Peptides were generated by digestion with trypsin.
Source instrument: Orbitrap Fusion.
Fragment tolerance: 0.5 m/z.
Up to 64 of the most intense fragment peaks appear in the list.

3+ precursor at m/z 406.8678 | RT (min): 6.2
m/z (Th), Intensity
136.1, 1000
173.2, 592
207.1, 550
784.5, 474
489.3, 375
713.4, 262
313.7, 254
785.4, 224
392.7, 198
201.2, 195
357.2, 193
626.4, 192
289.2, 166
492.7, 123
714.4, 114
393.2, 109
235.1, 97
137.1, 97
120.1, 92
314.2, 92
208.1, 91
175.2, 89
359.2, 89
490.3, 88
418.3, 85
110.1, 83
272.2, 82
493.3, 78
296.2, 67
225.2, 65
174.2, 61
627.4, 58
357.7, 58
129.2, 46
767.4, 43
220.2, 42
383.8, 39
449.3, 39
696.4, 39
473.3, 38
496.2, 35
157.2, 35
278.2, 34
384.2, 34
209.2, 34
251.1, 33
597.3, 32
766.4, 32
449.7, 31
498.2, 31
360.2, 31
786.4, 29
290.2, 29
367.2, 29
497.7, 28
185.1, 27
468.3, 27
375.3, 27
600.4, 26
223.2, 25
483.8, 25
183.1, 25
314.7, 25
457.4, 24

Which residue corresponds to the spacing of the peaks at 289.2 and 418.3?
They sit 129.1 apart, and that matches glutamate (E) (residue mass 129.0).

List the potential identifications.
AYSIASHAENR (0.99)

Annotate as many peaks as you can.
136.1: immonium Y
207.1: a2
784.5: y7
489.3: y4
713.4: y6
313.7: y5²⁺
785.4: y7+i
626.4: y5
289.2: y2
492.7: y9²⁺
714.4: y6+i
235.1: b2
175.2: y1
490.3: y4+i
418.3: y3
110.1: immonium H
272.2: y2-NH3
627.4: y5+i
767.4: y7-NH3
449.3: y8²⁺
696.4: y6-NH3
157.2: y1-H2O
766.4: y7-H2O